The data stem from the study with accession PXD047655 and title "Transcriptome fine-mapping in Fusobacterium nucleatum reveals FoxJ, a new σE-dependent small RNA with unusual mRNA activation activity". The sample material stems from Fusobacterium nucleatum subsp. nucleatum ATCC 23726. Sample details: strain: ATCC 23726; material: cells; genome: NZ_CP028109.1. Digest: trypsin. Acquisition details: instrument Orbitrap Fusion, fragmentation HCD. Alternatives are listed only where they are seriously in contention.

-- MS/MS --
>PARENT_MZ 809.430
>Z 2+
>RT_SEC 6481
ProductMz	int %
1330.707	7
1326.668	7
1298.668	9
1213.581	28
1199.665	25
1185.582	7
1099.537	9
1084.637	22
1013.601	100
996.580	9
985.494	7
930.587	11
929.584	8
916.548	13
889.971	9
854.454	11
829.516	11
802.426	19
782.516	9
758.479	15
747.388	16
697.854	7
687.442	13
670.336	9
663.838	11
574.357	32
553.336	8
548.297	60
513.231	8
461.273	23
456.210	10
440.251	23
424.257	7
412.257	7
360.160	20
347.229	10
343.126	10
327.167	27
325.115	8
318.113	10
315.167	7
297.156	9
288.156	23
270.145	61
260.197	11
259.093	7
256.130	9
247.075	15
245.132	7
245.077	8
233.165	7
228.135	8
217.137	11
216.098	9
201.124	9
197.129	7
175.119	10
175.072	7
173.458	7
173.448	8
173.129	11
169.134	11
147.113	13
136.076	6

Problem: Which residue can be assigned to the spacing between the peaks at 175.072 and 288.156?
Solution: Delta = 113.084; match: leucine or isoleucine (L/I) (residue mass 113.084).

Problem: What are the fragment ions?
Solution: 147.11 (y1 +K), 260.20 (y2 +L), 347.23 (y3 +S), 461.27 (y4 +N), 574.36 (y5 +L), 687.44 (y6 +I), 758.48 (y7 +A), 829.52 (y8 +A), 916.55 (y9 +S), 1013.60 (y10 +P), 1084.64 (y11 +A), 1199.67 (y12 +D), 1330.71 (y13 +M), 175.07 (b2 +SS), 288.16 (b3 +L), 996.58 (y10-NH3), 270.15 (b3-H2O), 173.13 (int SL-CO), 201.12 (int SL), 217.14 (int LM-CO), 228.14 (int LN), 245.13 (int LM), 247.08 (int MD), 256.13 (int APS), 297.16 (int LNS-H2O), 315.17 (int LNS), 318.11 (int MDA), 327.17 (int APSA), 360.16 (int LMD), 412.26 (int AILN), 440.25 (int PSAAI), 553.34 (int PSAAIL)

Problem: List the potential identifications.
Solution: SSLMDAPSAAILNSLK
Estimated confidence: 0.99
Could also be: none

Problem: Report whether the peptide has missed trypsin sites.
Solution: There are none.

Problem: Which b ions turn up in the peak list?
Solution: b2 and b3.

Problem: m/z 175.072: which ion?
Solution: The peak at m/z 175.072 is the ion b2, which here means the first 2 residues (SS), charge 1+.